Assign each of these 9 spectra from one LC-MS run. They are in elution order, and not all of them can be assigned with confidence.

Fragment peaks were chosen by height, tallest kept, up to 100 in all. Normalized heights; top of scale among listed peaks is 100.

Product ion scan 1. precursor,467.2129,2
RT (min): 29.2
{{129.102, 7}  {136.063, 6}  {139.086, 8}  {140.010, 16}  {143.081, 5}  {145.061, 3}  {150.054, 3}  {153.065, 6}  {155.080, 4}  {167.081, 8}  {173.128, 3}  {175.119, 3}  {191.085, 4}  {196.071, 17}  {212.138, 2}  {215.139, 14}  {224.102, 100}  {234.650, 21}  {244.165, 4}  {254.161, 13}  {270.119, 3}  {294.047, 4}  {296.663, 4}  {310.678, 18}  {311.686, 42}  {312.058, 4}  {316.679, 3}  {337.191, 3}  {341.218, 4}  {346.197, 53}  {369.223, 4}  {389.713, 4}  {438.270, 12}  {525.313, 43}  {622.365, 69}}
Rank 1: GSS(ph)PGPRPV
Reliability: 0.99
Theoretical neutral mass: 932.4117 Da; Termini: one end was not made by the enzyme
Assignments: y2 at 215.139, y4++ at 234.650, y5 at 525.313, y6 at 622.365, y6++ at 311.686, b2 at 145.061, b3 at 312.058, y7-H3PO4++ at 346.197, y8-H3PO4++ at 389.713, b3-H2O at 294.047, internal PG at 155.080, internal PR at 254.161

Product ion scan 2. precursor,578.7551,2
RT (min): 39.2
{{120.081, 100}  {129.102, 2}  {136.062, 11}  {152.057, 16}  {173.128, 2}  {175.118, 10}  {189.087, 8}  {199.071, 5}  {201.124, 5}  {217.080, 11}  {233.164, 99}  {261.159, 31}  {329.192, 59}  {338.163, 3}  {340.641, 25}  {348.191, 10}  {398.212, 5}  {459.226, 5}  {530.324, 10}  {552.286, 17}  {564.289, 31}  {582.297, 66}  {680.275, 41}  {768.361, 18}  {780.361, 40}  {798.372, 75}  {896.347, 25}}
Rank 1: FLSEPSS(ph)PGR
Reliability: 0.95
Theoretical neutral mass: 1155.4962 Da; Termini: one end was not made by the enzyme
Assignments: y1 at 175.118, y3 at 329.192, y6 at 680.275, y6++ at 340.641, y8 at 896.347, b2 at 261.159, b3 at 348.191, y4-H3PO4 at 398.212, y6-H3PO4 at 582.297, y8-H3PO4 at 798.372, b4-H2O at 459.226, a2 at 233.164, internal LS-CO at 173.128, internal SE-CO at 189.087, internal SE-H2O at 199.071, internal LS at 201.124, internal SE at 217.080, Imm-F at 120.081

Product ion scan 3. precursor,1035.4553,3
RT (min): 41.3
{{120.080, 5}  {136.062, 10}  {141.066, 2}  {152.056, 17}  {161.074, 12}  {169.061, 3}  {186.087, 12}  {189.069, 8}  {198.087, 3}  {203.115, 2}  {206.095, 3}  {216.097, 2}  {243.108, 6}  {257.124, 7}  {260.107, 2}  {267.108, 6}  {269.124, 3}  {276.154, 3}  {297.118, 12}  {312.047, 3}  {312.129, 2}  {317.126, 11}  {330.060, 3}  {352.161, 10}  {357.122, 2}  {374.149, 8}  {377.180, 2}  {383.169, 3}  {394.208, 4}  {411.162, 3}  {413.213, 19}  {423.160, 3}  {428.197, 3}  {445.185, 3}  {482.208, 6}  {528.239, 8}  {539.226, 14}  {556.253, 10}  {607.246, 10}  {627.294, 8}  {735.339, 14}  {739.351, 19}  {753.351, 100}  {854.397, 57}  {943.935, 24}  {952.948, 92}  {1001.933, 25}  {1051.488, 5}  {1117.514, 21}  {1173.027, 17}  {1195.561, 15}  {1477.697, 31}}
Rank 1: GMQGASIQGGSQPGGFS(ph)PGQNQVTPQDHEK
Reliability: 0.90
Theoretical neutral mass: 3103.3455 Da; Termini: one end was not made by the enzyme
Assignments: y2 at 276.154, y3 at 413.213, y4 at 528.239, y6 at 753.351, y6++ at 377.180, y7 at 854.397, y10 at 1195.561, y13 at 1477.697, y13++ at 739.351, y18++ at 1001.933, b2 at 189.069, b3 at 317.126, b4 at 374.149, b5 at 445.185, y6-H2O at 735.339, y18-H3PO4++ at 952.948, y22-H3PO4++ at 1117.514, b4-NH3 at 357.122, b7-H2O at 627.294, a2 at 161.074, internal QG at 186.087, internal SQ-H2O at 198.087, internal SQ at 216.097, internal QN at 243.108, internal QGA at 257.124, internal MQ at 260.107, internal HE at 267.108, internal PQDHE at 607.246, Imm-F at 120.080

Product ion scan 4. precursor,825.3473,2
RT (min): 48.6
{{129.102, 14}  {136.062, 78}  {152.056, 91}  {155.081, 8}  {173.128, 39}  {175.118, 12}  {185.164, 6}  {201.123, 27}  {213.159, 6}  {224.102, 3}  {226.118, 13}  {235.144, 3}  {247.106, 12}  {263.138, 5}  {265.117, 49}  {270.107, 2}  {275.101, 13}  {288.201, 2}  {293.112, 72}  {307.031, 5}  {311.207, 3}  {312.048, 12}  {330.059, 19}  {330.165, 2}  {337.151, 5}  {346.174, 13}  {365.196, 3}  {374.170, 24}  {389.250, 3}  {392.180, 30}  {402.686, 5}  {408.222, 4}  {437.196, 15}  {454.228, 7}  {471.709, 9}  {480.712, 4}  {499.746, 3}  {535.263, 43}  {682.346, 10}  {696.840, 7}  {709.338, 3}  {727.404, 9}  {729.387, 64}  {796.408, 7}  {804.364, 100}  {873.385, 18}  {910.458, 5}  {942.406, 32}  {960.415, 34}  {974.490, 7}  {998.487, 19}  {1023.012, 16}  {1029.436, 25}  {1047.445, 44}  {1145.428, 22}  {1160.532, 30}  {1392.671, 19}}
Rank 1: EYVLSSS(ph)PGDSC(cam)LR
Reliability: 0.98
Theoretical neutral mass: 1648.6804 Da; Termini: one end was not made by the enzyme
Assignments: y1 at 175.118, y2 at 288.201, y4 at 535.263, y7 at 804.364, y7++ at 402.686, y10 at 1145.428, b2 at 293.112, b3 at 392.180, y8-H3PO4 at 873.385, y8-H3PO4++ at 437.196, y9-H3PO4 at 960.415, y9-H3PO4++ at 480.712, y10-H3PO4 at 1047.445, y11-H3PO4 at 1160.532, b2-H2O at 275.101, b3-H2O at 374.170, a2 at 265.117, internal PG at 155.081, internal LS-CO at 173.128, internal VL-CO at 185.164, internal LS at 201.123, internal VL at 213.159, internal YV-CO at 235.144, internal YV at 263.138, internal PGD at 270.107

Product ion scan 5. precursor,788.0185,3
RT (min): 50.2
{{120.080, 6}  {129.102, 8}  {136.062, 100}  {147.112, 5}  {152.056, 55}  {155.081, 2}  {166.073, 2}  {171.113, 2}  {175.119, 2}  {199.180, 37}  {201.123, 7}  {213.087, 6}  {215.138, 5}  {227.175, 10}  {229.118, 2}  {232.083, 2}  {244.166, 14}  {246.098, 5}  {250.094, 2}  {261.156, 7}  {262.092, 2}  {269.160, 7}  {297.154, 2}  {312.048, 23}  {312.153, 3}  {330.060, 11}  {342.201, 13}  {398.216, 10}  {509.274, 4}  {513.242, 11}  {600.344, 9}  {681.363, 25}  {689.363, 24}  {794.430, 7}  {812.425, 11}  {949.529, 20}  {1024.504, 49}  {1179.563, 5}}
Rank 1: IIDLTEDS(ph)NEQPDSLVDHNK
Reliability: 0.60
Close rivals: IIDLT(ph)EDSNEQPDSLVDHNK, probability 0.30
The peaks do not settle the modification site.
Assignments (first sequence): y1 at 147.112, y2 at 261.156, y3 at 398.216, y4 at 513.242, y7 at 812.425, y9 at 1024.504, b2 at 227.175, b3 at 342.201, y1-H2O at 129.102, a2 at 199.180

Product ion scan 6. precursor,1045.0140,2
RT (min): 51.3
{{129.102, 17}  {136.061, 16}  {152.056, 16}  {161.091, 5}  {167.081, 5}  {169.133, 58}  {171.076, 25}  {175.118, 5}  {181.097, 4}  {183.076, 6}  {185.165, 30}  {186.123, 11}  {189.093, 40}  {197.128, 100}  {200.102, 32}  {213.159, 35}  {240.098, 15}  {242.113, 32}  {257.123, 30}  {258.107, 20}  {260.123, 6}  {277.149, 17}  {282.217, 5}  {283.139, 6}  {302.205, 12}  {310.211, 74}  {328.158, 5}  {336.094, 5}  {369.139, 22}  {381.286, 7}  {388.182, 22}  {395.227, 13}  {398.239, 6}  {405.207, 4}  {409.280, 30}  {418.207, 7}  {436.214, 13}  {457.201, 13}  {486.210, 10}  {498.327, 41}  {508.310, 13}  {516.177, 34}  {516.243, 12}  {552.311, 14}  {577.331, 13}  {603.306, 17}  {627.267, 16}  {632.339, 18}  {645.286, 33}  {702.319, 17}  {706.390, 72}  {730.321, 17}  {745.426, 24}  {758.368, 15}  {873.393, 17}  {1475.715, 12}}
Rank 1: STAQQELDGKPAS(ph)PTPVIVA
Reliability: 0.85
Theoretical neutral mass: 2088.0140 Da; Termini: one end was not made by the enzyme
Assignments: y3 at 302.205, y5 at 498.327, b3 at 260.123, b4 at 388.182, b5 at 516.243, b6 at 645.286, b7 at 758.368, b8 at 873.393, b2-H2O at 171.076, b3-H2O at 242.113, b6-H2O at 627.267, a2 at 161.091, internal PVI at 310.211, internal AQQ at 328.158, internal PAS(ph) at 336.094, internal PTPV at 395.227, internal PVIV at 409.280, internal AQQE at 457.201, internal PTPVI at 508.310

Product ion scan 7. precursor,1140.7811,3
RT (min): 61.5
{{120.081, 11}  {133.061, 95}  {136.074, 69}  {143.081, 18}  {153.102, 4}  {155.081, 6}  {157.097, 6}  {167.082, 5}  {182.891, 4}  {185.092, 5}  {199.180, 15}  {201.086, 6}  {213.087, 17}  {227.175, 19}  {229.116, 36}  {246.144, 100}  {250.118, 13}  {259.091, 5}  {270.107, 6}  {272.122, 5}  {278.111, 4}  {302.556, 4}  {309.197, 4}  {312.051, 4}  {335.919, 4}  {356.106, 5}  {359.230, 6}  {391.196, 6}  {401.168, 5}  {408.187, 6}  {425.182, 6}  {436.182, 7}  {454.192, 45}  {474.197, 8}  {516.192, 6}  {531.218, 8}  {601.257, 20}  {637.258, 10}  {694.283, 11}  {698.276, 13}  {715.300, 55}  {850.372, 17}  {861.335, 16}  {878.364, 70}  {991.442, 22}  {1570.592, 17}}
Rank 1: AAEEDETQNQHDDSSSDSGT(ph)PSGPDFNYILN
Reliability: 0.40
Close rivals: AAEEDETQNQHDDSSSDSGTPS(ph)GPDFNYILN, probability 0.25; AAEEDETQNQHDDSSSDS(ph)GTPSGPDFNYILN, probability 0.10; AAEEDETQNQHDDSSS(ph)DSGTPSGPDFNYILN, probability 0.05
The peaks do not settle the modification site.
Assignments (first sequence): y1 at 133.061, y2 at 246.144, y3 at 359.230, b2 at 143.081, b3 at 272.122, b4 at 401.168, b5 at 516.192, b14 at 1570.592, y2-NH3 at 229.116, internal GP at 155.081, internal PS-CO at 157.097, internal PS-H2O at 167.082, internal PS at 185.092, internal IL-CO at 199.180, internal AE at 201.086, internal PD at 213.087, internal IL at 227.175, internal NY-CO at 250.118, internal EE at 259.091, internal GPD at 270.107, internal NY at 278.111, internal NYI at 391.196, internal FNY at 425.182, internal PSGPD at 454.192, internal PDFN at 474.197, internal PSGPDF at 601.257, internal PDFNY at 637.258, Imm-F at 120.081, Imm-Y at 136.074

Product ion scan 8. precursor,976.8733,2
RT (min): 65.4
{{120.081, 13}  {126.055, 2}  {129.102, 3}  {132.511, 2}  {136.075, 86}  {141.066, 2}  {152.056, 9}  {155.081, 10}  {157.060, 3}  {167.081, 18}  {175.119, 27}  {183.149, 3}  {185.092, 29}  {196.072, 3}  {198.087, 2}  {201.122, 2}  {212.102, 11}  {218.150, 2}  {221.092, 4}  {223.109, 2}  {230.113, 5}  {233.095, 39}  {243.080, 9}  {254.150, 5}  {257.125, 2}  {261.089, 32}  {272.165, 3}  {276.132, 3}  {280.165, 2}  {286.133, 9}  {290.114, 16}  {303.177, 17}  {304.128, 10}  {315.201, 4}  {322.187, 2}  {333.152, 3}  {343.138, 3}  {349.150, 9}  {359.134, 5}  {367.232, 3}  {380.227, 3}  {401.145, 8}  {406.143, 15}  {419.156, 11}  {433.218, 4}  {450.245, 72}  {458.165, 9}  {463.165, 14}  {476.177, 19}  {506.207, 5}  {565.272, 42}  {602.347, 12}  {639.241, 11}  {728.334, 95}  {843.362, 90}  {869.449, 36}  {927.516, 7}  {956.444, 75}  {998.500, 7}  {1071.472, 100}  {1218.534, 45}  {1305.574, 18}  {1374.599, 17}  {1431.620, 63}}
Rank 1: EMYGS(ph)SFDLDYDFQR
Reliability: 0.99
Theoretical neutral mass: 1951.7336 Da; Termini: one end was not made by the enzyme
Assignments: y1 at 175.119, y2 at 303.177, y3 at 450.245, y4 at 565.272, y5 at 728.334, y6 at 843.362, y7 at 956.444, y8 at 1071.472, y9 at 1218.534, y10 at 1305.574, b2 at 261.089, y3-NH3 at 433.218, y11-H3PO4 at 1374.599, y12-H3PO4 at 1431.620, b2-H2O at 243.080, b3-H2O at 406.143, b4-H2O at 463.165, a2 at 233.095, internal YG at 221.092, internal FQ at 276.132, Imm-F at 120.081, Imm-Y at 136.075

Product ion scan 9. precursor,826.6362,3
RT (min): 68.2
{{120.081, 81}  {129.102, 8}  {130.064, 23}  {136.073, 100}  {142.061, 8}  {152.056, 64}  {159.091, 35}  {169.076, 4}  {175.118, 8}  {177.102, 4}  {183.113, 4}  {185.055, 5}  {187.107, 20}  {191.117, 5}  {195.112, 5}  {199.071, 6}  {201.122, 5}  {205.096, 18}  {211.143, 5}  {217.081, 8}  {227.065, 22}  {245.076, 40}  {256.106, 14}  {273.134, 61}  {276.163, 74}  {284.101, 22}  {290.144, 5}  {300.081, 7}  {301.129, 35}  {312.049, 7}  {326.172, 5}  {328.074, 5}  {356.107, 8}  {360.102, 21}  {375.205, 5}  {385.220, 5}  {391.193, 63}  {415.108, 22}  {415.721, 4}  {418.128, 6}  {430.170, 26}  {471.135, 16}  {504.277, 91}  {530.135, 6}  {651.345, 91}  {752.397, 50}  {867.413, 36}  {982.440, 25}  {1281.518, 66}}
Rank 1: NWEDEDFYDS(ph)DDDTFLDRT
Reliability: 0.95
Theoretical neutral mass: 2476.8856 Da; Termini: one end was not made by the enzyme
Assignments: y2 at 276.163, y3 at 391.193, y4 at 504.277, y5 at 651.345, y5++ at 326.172, y6 at 752.397, y7 at 867.413, y8 at 982.440, b2 at 301.129, b3 at 430.170, y11-H3PO4 at 1281.518, b2-NH3 at 284.101, a2 at 273.134, internal DT-H2O at 199.071, internal DT at 217.081, internal ED-H2O at 227.065, internal ED at 245.076, internal DED at 360.102, internal LDR at 385.220, Imm-F at 120.081, Imm-Y at 136.073, Imm-W at 159.091

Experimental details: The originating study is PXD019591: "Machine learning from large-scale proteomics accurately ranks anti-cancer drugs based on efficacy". Biological source: Homo sapiens. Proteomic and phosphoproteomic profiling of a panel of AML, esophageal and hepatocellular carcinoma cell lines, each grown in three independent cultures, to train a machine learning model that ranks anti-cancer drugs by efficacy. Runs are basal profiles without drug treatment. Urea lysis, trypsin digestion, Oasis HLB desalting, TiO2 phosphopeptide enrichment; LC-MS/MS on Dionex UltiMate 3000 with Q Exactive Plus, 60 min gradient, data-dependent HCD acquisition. Experimental condition: material: cancer cell line. The sample was digested using trypsin. MS/MS acquired on Q Exactive Plus.